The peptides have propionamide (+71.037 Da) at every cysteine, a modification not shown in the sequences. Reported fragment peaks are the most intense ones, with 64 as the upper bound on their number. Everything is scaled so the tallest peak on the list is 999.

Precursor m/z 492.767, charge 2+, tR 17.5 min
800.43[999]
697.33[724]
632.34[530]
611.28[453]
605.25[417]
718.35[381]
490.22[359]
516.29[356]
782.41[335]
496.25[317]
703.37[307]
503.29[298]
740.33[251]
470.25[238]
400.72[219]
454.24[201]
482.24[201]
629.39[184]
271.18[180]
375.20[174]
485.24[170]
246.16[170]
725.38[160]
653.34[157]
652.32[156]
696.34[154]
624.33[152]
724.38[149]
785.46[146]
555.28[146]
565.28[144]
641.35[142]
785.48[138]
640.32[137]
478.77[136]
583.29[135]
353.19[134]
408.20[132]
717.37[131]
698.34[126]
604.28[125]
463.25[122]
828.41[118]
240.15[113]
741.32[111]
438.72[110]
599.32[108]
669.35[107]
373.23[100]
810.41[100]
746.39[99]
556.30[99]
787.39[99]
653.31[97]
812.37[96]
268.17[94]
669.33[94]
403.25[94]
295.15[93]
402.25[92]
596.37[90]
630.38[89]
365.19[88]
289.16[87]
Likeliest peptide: (fo)-RPAETNLR, probability 85%; anything else, probability 15%
Modified residues: formylation on the N-terminus; Calculated monoisotopic mass: 983.5148 Da; Bond coverage: 7 of 7; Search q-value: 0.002; Protein match: Glutamine synthetase (GLUL, P15104); Protein's organism: Homo sapiens; Measured neutral mass: 983.519 Da; Order not shown by the fragments: none
Peak labels:
ion	m/z
y2-NH3	271.18
b3	353.19
y7++	400.72
y3	402.25
a4	454.24
b4	482.24
y4	503.29
a5	555.28
b5-H2O	565.28
b5	583.29
y5	632.34
a6	669.33
b6	697.33
y6	703.37
y7-H2O	782.41
y7	800.43
b7	810.41

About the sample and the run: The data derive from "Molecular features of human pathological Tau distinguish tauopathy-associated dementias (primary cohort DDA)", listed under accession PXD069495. organism=Homo sapiens. The sample: material: cerebral cortex; clinical group: Alzheimer disease; extract: sarkosyl-insoluble fraction. Digestion: trypsin. The peptides were measured on timsTOF Pro.